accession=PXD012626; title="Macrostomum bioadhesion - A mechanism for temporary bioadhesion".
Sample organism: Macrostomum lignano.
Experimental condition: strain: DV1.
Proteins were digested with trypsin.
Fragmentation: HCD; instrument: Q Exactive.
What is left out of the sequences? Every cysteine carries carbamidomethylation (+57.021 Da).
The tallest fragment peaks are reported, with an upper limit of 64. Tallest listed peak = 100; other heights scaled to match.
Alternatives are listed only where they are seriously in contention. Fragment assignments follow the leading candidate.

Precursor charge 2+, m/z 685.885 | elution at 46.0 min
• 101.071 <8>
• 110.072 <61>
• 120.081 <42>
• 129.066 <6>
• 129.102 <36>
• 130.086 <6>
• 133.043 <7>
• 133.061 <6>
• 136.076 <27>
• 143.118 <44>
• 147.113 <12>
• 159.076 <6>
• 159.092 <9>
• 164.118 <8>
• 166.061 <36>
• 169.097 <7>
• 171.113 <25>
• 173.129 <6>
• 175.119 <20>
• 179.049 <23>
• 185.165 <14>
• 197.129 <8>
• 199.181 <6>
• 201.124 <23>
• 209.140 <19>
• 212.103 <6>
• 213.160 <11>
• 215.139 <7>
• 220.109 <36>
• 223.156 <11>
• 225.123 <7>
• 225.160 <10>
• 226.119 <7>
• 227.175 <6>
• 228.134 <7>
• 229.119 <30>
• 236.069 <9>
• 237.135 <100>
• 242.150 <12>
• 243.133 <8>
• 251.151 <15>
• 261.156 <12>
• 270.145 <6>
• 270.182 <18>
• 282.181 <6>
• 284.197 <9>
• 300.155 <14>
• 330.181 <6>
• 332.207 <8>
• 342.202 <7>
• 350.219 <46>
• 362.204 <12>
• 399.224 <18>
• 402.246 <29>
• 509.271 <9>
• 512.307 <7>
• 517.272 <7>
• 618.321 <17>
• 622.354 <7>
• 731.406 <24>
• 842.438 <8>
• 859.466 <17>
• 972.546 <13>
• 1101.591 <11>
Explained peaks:
- 175.12: y1
- 402.25: y3
- 517.27: y4
- 618.32: y5
- 731.41: y6
- 859.47: y7
- 972.55: y8
- 1101.59: y9
- 171.11: b2
- 270.18: b3
- 399.22: b4
- 512.31: b5
- 842.44: y7-NH3
- 622.35: b6-H2O
- 143.12: a2
- 342.20: int LVE
- 101.07: imm Q
Assignment: GLVELQLTDLNR
Confidence: very strong
Elemental formula: C59H103N17O20
Bonds covered: 9 of 11
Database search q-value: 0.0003
Precursor neutral mass: 1369.755 Da
Order not fixed by the main ion series: G1-L2, L10-N11